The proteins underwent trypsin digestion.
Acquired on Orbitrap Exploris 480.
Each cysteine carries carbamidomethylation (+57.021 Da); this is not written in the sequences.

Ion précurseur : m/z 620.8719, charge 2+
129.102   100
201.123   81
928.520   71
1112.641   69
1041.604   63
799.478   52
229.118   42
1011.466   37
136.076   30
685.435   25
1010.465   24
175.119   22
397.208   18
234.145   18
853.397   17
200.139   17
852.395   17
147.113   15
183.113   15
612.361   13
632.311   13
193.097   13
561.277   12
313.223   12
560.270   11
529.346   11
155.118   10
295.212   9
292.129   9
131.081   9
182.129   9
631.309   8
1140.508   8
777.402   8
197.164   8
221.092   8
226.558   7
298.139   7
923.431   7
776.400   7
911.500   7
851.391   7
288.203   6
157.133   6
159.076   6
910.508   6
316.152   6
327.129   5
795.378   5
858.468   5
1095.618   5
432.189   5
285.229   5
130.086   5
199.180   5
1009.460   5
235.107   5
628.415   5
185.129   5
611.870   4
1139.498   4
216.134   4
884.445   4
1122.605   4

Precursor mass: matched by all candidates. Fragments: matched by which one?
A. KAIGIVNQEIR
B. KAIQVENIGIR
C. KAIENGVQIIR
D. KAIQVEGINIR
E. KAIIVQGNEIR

C, that is, KAIENGVQIIR. Ion types: b and y; matched: 7 for A, 7 for B, 11 for C, 7 for D and 7 for E.

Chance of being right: 99%
Marked peaks: 928.520 [y8], 1112.641 [y10], 1041.604 [y9], 799.478 [y7], 685.435 [y6], 175.119 [y1], 200.139 [b2], 183.113 [b2-NH3], 612.361 [prec-NH3²⁺], 313.223 [b3], 529.346 [y4], 295.212 [b3-H2O], 182.129 [b2-H2O], 911.500 [y8-NH3], 288.203 [y2], 157.133 [AI-CO internal], 910.508 [y8-H2O], 1095.618 [y10-NH3], 285.229 [a3], 628.415 [y5], 185.129 [AI internal], 611.870 [prec-H2O²⁺]
Another precursor seems to contribute: VESAGYAYYSK [z=2] - 147.113 [y1], 229.118 [b2], 234.145 [y2], 316.152 [b3], 397.208 [y3], 560.270 [y4], 631.309 [y5], 851.391 [y7], 1009.460 [y9]